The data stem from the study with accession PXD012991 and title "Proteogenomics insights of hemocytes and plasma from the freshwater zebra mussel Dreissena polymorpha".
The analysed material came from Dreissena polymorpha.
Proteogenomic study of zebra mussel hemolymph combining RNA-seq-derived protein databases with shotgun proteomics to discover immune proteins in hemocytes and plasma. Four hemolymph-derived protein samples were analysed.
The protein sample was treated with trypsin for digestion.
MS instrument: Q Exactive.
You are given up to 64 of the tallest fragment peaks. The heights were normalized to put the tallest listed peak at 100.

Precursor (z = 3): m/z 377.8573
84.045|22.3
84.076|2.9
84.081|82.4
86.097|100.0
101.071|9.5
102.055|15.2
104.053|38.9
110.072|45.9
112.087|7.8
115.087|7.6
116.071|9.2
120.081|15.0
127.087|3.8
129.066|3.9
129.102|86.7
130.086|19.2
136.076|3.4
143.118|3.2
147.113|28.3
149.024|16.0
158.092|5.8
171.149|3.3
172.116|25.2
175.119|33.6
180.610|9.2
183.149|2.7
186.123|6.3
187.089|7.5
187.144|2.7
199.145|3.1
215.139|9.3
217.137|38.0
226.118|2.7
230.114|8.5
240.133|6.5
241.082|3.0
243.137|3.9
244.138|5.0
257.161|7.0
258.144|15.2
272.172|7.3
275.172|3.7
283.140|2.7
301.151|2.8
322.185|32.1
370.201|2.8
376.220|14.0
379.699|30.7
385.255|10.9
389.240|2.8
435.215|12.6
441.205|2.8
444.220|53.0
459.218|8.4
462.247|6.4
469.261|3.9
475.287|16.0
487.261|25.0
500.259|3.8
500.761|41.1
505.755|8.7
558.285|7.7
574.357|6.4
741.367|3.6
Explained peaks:
mz,ion
175.119,y1 +R
487.261,y4 +PSQ
244.138,y4^2
322.185,y5^2 +R
379.699,y6^2 +D
444.220,y7^2 +E
500.761,y8^2 +I
158.092,y1-17
741.367,y6-17
435.215,y7-18^2
217.137,a2
84.045,Imm-E-18
86.097,Imm-L/I
101.071,Imm-Q
102.055,Imm-E
104.053,Imm-M
112.087,Imm-R-17
Putative IDs:
1) MIEDRPSQR (99%)
Molecular formula: C45H78N16O16S | Calculated monoisotopic mass: 1130.5502 Da | Share of listed intensity explained: 46% | Bonds covered: 6 of 8 | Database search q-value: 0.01 | Observed mass: 1130.550 Da | Residues the ladder does not order: P6-Q8